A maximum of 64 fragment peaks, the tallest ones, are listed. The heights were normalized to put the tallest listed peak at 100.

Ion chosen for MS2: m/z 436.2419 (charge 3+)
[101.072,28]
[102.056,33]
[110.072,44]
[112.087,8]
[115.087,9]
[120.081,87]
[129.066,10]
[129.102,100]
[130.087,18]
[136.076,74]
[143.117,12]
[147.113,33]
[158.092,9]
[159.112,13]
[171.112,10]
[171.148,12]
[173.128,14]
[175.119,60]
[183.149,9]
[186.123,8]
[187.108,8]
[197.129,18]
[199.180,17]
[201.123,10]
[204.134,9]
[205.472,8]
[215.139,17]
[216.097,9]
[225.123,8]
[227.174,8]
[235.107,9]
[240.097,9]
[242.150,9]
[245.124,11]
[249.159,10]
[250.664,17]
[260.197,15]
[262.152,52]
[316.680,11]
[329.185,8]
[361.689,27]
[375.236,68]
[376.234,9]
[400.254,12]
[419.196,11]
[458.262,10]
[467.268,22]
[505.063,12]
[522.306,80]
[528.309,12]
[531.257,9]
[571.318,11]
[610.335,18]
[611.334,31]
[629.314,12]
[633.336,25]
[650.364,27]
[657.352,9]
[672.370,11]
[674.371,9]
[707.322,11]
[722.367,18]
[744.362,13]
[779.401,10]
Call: LKNTAEQFLSR 98%
Modified residues: none | Calculated mass: 1305.7041 Da | Matched intensity: 41% | Cleavages seen: 6 of 10
Fragment matches: imm(Q) at 101.07 | imm(E) at 102.06 | imm(R-NH3) at 112.09 | imm(F) at 120.08 | y1-NH3 at 158.09 | y1 at 175.12 | y2-NH3 at 245.12 | y2 at 262.15 | y5-H2O++ at 316.68 | b6++ at 329.19 | y3 at 375.24 | y4 at 522.31 | b5 at 528.31 | y5-NH3 at 633.34 | y5 at 650.36 | b6 at 657.35 | y6 at 779.40

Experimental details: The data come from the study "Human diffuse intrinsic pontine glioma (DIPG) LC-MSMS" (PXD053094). Source species: Homo sapiens. Experimental condition: material: anti-Flag immunoprecipitate from whole-cell lysate; extract: Flag affinity pull-down, SDS-PAGE gel bands. The peptides result from digestion with trypsin. The instrument was Q Exactive HF, and the fragmentation method was HCD.